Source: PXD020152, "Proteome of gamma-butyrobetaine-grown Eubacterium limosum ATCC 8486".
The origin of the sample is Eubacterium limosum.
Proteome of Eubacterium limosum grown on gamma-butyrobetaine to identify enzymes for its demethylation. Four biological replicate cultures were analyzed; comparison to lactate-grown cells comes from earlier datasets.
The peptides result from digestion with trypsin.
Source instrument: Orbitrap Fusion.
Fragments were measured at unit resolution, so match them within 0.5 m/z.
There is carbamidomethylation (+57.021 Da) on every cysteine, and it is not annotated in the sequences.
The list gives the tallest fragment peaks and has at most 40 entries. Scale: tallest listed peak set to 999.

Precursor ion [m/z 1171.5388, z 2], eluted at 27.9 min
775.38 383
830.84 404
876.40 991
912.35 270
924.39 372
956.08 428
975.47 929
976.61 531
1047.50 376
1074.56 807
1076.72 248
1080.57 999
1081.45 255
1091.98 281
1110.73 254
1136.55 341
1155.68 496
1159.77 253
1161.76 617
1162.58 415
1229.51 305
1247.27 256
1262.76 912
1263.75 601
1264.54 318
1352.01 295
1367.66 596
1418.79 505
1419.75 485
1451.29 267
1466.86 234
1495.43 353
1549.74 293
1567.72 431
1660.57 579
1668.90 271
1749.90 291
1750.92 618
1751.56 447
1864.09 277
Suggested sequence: CVGYISEDGVTN(deam)AVTTDSEPVK, likely, 65%
Observed mass: 2341.063 Da
Peaks accounted for: 775.38 -> y7 | 876.40 -> y8 | 924.39 -> b8 | 975.47 -> y9 | 976.61 -> y9 isotope | 1080.57 -> b10 | 1081.45 -> b10 isotope | 1091.98 -> y21^2+ | 1161.76 -> y11 | 1262.76 -> y12 | 1263.75 -> y12 isotope | 1367.66 -> b13 | 1418.79 -> y14 | 1419.75 -> y14 isotope | 1466.86 -> b14 | 1549.74 -> b15-H2O | 1567.72 -> b15 | 1668.90 -> b16 | 1749.90 -> y17